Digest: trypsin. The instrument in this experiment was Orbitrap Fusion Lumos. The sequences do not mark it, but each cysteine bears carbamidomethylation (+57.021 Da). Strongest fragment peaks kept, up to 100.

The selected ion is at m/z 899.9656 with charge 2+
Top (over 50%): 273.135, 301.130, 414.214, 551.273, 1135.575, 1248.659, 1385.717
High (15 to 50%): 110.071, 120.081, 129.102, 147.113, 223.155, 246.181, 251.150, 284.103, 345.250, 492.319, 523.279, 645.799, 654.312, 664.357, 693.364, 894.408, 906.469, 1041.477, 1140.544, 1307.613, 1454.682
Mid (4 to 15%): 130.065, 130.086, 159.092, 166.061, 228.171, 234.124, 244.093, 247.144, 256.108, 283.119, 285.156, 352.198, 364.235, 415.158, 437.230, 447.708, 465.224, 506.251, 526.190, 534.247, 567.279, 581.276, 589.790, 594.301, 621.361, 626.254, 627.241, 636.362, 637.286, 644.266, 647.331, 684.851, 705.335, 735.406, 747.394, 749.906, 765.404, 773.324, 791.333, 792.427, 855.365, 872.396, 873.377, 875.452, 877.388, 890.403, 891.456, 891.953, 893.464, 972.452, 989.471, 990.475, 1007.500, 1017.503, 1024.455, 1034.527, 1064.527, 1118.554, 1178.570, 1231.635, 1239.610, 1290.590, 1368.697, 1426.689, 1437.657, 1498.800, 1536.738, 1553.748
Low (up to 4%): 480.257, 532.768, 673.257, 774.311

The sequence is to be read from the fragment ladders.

Charge 2+ and m/z 899.9656 put the neutral mass of the precursor at 1797.917 Da.

y-ion series, C-terminus onward, starting at 19.018 (water plus a proton):
y1 147.113: +128.095 = K
y2 246.181: +99.068 = V
y3 345.250: +99.069 = V
y4 492.319: +147.069 = F
y5 621.361: +129.042 = E
y6 735.406: +114.045 = N
y7 792.427: +57.021 = G
y8 906.469: +114.042 = N
y9 1034.527: +128.058 = Q
y10 1135.575: +101.048 = T
y11 1248.659: +113.084 = L/I
y12 1385.717: +137.058 = H
y13 1498.800: +113.083 = L/I
Delta mass, final y ion to intact peptide (MH+): 300.12 = maybe H + Y, or N + W; order not shown

b ions in order from the N-terminus, measured from a proton (1.007):
b2 301.130: +300.123 = maybe H + Y, or N + W; order not shown
b3 414.214: +113.084 = L/I
b4 551.273: +137.059 = H
b5 664.357: +113.084 = L/I
b6 765.404: +101.047 = T
b7 893.464: +128.060 = Q
b8 1007.500: +114.036 = N
b9 1064.527: +57.027 = G
b10 1178.570: +114.043 = N
b11 1307.613: +129.043 = E
b12 1454.682: +147.069 = F
b13 1553.748: +99.066 = V
Taking water and the last b ion from MH+ leaves 227.17 = maybe K + V; order not shown

Together the steps give [300.123]LHLTQNGNEFVVK, with each open stretch written as its mass. L = Leu or Ile.

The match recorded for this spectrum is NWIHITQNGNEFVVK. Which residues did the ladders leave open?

NW accounts for the 300.123 gap (calc. 300.122).
The whole peptide comes to 1797.916 Da, against 1797.917 measured.

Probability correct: 99%
Annotation:
1135.575: y10
301.130: b2
273.135: a2
551.273: b4
1385.717: y12
414.214: b3
1248.659: y11
246.181: y2
664.357: b5
251.150: int IH
110.071: Imm-H
147.113: y1
654.312: b11++
693.364: y12++
1307.613: b11
223.155: int IH-CO
120.081: Imm-F
906.469: y8
492.319: y4
129.102: y1-H2O
645.799: b11-NH3++
1454.682: b12
284.103: b2-NH3
345.250: y3
523.279: a4
130.086: y1-NH3
1007.500: b8
765.404: b6
792.427: y7
636.362: a5
1034.527: y9
1017.503: y9-NH3
893.464: b7
589.790: b10++
1368.697: y12-NH3
283.119: b2-H2O
534.247: b4-NH3
364.235: int IHI
159.092: Imm-W
1178.570: b10
1064.527: b9
1553.748: b13
1118.554: y10-NH3
581.276: b10-NH3++
749.906: y13++
1498.800: y13
1290.590: b11-NH3
875.452: b7-H2O
228.171: y2-H2O
621.361: y5
1437.657: b12-NH3
415.158: int NGNE
990.475: b8-NH3
647.331: b5-NH3
891.953: p-NH3++ 13C
247.144: int FV
684.851: y12-NH3++
747.394: b6-H2O
437.230: int WIH
1231.635: y11-NH3
352.198: int HIT
1536.738: b13-NH3
1426.689: a12
891.456: p-NH3++
244.093: int NE
735.406: y6
480.257: int HITQ
532.768: b9++